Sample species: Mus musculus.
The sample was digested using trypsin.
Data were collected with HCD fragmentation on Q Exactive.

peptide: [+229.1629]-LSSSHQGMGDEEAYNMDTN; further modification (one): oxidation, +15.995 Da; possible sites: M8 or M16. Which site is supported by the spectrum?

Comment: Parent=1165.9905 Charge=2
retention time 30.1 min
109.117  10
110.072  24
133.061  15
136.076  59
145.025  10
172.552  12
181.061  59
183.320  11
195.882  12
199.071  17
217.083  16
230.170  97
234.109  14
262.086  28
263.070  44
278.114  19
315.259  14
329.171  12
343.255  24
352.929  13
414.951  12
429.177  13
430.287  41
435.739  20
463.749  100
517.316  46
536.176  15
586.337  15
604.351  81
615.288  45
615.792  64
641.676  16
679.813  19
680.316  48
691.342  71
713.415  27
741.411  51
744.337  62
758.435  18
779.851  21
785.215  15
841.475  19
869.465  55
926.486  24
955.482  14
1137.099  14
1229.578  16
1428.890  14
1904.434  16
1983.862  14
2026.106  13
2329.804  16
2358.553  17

The site is M16, that is, [+229.1629]-LSSSHQGMGDEEAYNM[+15.9949]DTN. It is M16, and not M8, that fits b10^2+ at 615.288, b12^2+ at 744.337 and b13^2+ at 779.851.

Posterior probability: 99%
Explained peaks:
imm H: 110.07
y1: 133.06
imm Y: 136.08
y2-NH3: 217.08
cleaved tag: 230.17
y2: 234.11
NM[+15.9949] internal: 262.09
M[+15.9949]D internal: 263.07
YN internal: 278.11
a1: 315.26
b1: 343.26
b2: 430.29
b3: 517.32
b4-H2O: 586.34
b4: 604.35
b10^2+: 615.29
b10^2+ iso1: 615.79
b11^2+: 679.81
a5: 713.42
b5: 741.41
b12^2+: 744.34
b13^2+: 779.85
a6: 841.48
b6: 869.47
b7: 926.49
b10: 1229.58